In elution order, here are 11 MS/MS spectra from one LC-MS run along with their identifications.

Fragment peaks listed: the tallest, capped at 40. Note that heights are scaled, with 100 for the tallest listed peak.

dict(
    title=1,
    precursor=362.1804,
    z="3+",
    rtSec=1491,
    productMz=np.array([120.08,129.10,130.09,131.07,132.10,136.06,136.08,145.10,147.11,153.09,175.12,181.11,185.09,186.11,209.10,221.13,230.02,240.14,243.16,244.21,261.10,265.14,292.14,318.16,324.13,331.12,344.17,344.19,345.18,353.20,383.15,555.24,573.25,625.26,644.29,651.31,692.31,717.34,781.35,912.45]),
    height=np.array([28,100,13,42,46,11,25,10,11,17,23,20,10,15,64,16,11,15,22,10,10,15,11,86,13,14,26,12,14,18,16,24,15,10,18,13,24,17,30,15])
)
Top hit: TAHADEKEAL (90%)
Molecular formula: C45H73N13O18
Monoisotopic mass: 1083.5197 Da
Precursor error: -0.3 ppm
Cleavages seen: 3 of 9
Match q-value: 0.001
Peak labels:
132.10,y1
145.10,a2
292.14,b3-H2O
344.17,y6-NH3++
625.26,b6
912.45,y8

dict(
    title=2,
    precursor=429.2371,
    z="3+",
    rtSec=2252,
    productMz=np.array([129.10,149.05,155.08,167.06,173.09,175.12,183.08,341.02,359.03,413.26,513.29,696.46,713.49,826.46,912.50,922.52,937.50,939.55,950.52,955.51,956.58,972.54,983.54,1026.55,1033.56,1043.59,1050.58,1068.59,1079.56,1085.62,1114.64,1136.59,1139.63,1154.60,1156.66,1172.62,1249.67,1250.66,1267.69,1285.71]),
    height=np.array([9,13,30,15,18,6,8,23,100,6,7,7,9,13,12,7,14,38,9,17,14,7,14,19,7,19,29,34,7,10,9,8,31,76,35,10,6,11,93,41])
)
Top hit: EAENERLRRL (99%)
Molecular formula: C52H92N20O18
Monoisotopic mass: 1284.6898 Da
Precursor error: -0.3 ppm
Cleavages seen: 5 of 9
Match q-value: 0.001
Peak labels:
173.09,a2
183.08,b2-H2O
413.26,y6-NH3++
696.46,y5-NH3
713.49,y5
939.55,y7-NH3
956.58,y7
1068.59,y8-NH3
1085.62,y8
1136.59,b9-H2O
1139.63,y9-NH3
1154.60,b9
1156.66,y9
1285.71,prec

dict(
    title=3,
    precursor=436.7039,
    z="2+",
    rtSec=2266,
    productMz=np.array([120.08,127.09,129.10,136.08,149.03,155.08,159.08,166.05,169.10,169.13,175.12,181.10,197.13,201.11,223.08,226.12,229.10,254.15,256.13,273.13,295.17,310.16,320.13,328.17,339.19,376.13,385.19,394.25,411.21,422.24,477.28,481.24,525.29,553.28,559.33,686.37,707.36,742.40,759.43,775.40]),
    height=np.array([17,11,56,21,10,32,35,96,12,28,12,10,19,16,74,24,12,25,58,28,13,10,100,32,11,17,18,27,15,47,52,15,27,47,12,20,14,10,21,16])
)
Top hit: MPVGPAPGM(ox) (99%)
Molecular formula: C37H61N9O11S2
Monoisotopic mass: 871.3932 Da
Precursor error: +0.1 ppm
Cleavages seen: 6 of 8
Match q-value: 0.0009
Peak labels:
159.08,y2-CH4SO
166.05,y1
201.11,a2
223.08,y2
226.12,int(GPA)
229.10,b2
254.15,int(PVG)
256.13,y3-CH4SO
310.16,b3-H2O
320.13,y3
328.17,b3
385.19,b4
422.24,int(PVGPA)
481.24,y6-CH4SO
525.29,a6
553.28,b6
707.36,b8

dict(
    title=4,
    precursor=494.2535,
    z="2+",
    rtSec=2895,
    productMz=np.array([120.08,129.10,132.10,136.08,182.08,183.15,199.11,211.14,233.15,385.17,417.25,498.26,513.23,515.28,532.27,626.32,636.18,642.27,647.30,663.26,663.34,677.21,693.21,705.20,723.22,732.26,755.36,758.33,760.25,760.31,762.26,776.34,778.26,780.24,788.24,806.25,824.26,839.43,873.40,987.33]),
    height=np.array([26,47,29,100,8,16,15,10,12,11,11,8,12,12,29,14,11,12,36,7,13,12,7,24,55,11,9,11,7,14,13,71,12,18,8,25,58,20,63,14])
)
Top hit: IPASEQETL (90%)
Molecular formula: C42H70N10O17
Monoisotopic mass: 986.4920 Da
Precursor error: +0.4 ppm
Cleavages seen: 5 of 8
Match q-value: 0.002
Peak labels:
132.10,y1
183.15,a2
211.14,b2
233.15,y2
498.26,b5
626.32,b6
755.36,b7

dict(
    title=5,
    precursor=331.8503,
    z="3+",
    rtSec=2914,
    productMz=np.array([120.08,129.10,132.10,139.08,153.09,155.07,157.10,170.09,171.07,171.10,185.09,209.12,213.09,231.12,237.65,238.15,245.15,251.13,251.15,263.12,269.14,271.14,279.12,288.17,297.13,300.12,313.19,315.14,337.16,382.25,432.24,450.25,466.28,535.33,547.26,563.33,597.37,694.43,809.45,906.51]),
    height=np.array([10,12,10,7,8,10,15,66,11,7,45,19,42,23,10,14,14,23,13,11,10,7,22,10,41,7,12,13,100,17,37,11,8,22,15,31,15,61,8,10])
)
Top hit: SPDPSKHLL (99%)
Molecular formula: C44H72N12O14
Monoisotopic mass: 992.5291 Da
Precursor error: -0.0 ppm
Cleavages seen: 6 of 8
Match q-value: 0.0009
Peak labels:
132.10,y1
157.10,a2
185.09,b2
300.12,b3
313.19,int(PSK)
382.25,y3
450.25,int(PSKH)
466.28,int(SKHL)
563.33,int(PSKHL)
597.37,y5
694.43,y6
809.45,y7
906.51,y8

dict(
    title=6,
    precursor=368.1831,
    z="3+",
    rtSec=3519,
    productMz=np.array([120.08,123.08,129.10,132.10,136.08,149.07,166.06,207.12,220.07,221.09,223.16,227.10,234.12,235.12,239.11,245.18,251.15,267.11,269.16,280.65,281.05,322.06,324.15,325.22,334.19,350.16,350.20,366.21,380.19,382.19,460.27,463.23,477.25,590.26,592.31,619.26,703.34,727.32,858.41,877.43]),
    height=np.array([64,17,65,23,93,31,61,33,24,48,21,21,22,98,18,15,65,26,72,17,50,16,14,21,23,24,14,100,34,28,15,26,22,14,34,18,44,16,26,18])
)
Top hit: MIHEPEPHI (99%)
Molecular formula: C49H75N13O14S
Monoisotopic mass: 1101.5277 Da
Precursor error: -0.2 ppm
Cleavages seen: 6 of 8
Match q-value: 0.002
Peak labels:
132.10,y1
251.15,y2-H2O
269.16,y2
324.15,int(PEP)
366.21,y3
380.19,int(IHE)
382.19,b3
477.25,y4-H2O
592.31,y5
703.34,y6-H2O
858.41,y7

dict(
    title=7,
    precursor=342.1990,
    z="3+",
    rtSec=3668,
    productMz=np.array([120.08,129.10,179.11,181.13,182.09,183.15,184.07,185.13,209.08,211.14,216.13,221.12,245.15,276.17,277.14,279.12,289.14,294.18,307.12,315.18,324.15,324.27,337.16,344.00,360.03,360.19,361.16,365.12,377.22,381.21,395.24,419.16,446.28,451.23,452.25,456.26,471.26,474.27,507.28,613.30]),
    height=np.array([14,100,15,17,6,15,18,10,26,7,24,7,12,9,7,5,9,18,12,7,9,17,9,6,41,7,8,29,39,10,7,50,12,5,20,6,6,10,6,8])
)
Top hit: KFTPVASKF (99%)
Molecular formula: C50H77N11O12
Monoisotopic mass: 1023.5753 Da
Precursor error: -0.1 ppm
Cleavages seen: 6 of 8
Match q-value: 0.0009
Peak labels:
120.08,imm. F
276.17,b2
294.18,y2
360.19,b3-NH3
377.22,b3
381.21,y3
446.28,a4
452.25,y4
456.26,b4-H2O
474.27,b4

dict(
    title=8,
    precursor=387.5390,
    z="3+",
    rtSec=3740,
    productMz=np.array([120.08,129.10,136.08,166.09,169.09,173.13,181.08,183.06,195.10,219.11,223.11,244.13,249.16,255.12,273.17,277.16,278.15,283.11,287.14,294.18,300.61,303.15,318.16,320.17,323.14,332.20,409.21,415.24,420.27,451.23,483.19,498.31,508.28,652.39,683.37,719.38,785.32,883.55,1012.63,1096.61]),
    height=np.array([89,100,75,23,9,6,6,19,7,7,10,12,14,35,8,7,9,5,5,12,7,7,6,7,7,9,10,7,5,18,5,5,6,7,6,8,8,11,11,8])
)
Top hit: M(ox)YLKTVDKF (85%) / KPPMVVDDLF (5%)
Molecular formula: C54H85N11O15S
Monoisotopic mass: 1159.5947 Da
Precursor error: +0.4 ppm
Cleavages seen: 4 of 8
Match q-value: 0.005
Peak labels (first sequence):
120.08,imm. F
136.08,imm. Y
166.09,y1
283.11,a2
294.18,y2
409.21,y3
508.28,y4

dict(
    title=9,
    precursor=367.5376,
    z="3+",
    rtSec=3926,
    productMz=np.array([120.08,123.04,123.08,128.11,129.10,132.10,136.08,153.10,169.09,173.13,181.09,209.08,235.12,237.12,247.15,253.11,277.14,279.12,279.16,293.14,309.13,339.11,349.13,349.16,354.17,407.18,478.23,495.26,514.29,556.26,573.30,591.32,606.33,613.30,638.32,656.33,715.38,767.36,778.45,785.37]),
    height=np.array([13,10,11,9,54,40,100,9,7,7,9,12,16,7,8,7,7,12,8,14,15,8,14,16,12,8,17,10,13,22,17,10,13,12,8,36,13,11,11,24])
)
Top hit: KYADKIYSI (90%)
Molecular formula: C52H81N11O15
Monoisotopic mass: 1099.5914 Da
Precursor error: -0.4 ppm
Cleavages seen: 3 of 8
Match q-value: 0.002
Peak labels:
132.10,y1
136.08,imm. Y
478.23,b4
606.33,b5

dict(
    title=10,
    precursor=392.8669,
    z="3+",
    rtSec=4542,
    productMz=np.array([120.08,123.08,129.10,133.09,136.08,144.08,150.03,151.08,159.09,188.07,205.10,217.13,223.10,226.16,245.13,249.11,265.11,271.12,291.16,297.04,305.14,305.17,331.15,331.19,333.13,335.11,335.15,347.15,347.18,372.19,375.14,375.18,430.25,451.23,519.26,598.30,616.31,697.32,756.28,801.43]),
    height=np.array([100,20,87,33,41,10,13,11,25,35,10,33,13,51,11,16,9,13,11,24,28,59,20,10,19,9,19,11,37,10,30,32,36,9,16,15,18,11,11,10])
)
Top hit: MPFNKEPKW (90%)
Molecular formula: C56H81N13O13S
Monoisotopic mass: 1175.5798 Da
Precursor error: -0.7 ppm
Cleavages seen: 3 of 8
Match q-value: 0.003
Peak labels:
120.08,imm. F
159.09,imm. W
205.10,y1
430.25,y3
801.43,y6

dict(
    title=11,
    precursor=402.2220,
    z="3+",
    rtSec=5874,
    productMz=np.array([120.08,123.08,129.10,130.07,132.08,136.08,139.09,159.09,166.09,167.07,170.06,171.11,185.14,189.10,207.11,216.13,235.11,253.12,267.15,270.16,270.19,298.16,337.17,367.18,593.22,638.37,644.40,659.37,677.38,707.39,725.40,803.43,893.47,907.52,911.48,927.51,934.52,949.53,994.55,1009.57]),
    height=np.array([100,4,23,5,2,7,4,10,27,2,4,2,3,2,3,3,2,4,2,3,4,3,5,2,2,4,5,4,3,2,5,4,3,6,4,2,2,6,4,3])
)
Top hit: KWSKKFFSF (90%)
Molecular formula: C62H85N13O12
Monoisotopic mass: 1203.6441 Da
Precursor error: +0.1 ppm
Cleavages seen: 2 of 8
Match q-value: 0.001
Peak labels:
120.08,imm. F
159.09,imm. W
166.09,y1
216.13,int(SK)
235.11,y2-H2O
253.12,y2
298.16,b2-NH3
934.52,b7-H2O

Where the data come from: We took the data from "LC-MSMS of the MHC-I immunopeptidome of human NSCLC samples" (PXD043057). The sample comes from Homo sapiens. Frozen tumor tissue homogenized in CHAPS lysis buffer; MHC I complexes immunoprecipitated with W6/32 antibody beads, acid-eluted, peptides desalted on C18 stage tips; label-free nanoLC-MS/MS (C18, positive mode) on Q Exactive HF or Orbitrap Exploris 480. Sample details: material: lung tumor tissue; clinical group: non-small cell lung carcinoma; extract: MHC class I immunoprecipitation (W6/32), eluted peptides. No enzymatic digestion preceded the measurement of these peptides.